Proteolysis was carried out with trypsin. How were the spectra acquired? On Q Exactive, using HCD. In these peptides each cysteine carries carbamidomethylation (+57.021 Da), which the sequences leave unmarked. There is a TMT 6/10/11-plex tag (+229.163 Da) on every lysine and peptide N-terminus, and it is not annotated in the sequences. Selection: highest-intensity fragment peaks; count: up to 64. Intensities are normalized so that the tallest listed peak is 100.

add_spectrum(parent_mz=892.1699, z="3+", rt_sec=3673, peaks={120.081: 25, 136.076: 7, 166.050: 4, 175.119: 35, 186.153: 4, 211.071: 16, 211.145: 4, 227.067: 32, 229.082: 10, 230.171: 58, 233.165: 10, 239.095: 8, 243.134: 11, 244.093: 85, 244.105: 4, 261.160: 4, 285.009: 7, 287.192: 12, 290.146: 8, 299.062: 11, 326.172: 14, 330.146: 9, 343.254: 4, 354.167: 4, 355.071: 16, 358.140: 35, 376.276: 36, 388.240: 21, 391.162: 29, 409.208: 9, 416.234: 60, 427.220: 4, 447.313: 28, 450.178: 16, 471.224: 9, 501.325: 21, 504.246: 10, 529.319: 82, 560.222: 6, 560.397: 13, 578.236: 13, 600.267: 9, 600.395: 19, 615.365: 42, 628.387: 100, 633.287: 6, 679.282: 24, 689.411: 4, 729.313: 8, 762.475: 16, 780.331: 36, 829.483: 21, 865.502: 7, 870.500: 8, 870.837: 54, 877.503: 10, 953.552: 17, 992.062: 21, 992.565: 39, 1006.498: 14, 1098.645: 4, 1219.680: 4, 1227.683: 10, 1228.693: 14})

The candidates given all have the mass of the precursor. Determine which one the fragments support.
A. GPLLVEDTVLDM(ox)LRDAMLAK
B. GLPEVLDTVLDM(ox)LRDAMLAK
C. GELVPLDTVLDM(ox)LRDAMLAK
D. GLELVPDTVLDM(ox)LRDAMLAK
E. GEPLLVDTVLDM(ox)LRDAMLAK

GELVPLDTVLDM(ox)LRDAMLAK, option C. In terms of matched b and y ions, the counts are 7 for A, 7 for B, 10 for C, 8 for D and 8 for E.

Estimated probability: 98%
Marked peaks:
ion	m/z
y1	376.28
y2	447.31
y3	560.40
y5	762.48
y6	877.50
b1	287.19
b2	416.23
b3	529.32
b4	628.39
b7	953.55
a2	388.24
a3	501.33
a4	600.40
prec-CH4SO^3	870.84
internal-PLD	326.17
internal-PLDT	427.22
tag ion	230.17